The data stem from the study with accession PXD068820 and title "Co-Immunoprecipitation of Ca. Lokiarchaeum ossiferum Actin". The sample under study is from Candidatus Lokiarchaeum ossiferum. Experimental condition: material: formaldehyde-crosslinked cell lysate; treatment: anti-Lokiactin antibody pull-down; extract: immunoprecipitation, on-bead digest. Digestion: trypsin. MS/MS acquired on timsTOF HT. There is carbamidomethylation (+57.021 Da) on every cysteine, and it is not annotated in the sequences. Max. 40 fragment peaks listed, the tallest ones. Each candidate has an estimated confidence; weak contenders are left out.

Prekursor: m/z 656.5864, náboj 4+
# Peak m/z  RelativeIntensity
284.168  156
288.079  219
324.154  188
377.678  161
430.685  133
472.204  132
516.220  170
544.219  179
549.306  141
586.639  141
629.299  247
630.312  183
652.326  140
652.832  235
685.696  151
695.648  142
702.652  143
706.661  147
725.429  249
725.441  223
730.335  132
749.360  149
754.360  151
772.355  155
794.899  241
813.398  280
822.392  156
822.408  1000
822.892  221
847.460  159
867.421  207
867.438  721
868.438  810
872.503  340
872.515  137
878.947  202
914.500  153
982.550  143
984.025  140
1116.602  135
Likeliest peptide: YHDAGLPLIGDDLQDQFGATIVHK
Reliability: 0.90
Alternatives: none found
Modified residues: none; Chemical formula: C118H179N31O37; Error: +3.3 ppm; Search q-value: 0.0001; From protein: Myo-inositol-1-phosphate synthase GAPDH-like domain-containing protein (NEF87_000715, A0ABY6HLP1); Taxon: Candidatus Lokiarchaeum; Stretches of unproven order: Y1-G5, G10-Q16, G18-V22, H23-K24
Peak annotations: 822.408: y(15)++, 867.438: b(8), 872.503: y(8), 813.398: y(15)-H2O++, 725.429: y(7), 867.421: b(16)-H2O++, 878.947: y(16)++, 544.219: b(5), 516.220: a(5), 377.678: b(7)++, 284.168: y(2), 754.360: b(7), 982.550: y(9)-H2O, 652.326: precursor-NH3++++, 984.025: y(18)++, 472.204: int. DDLQ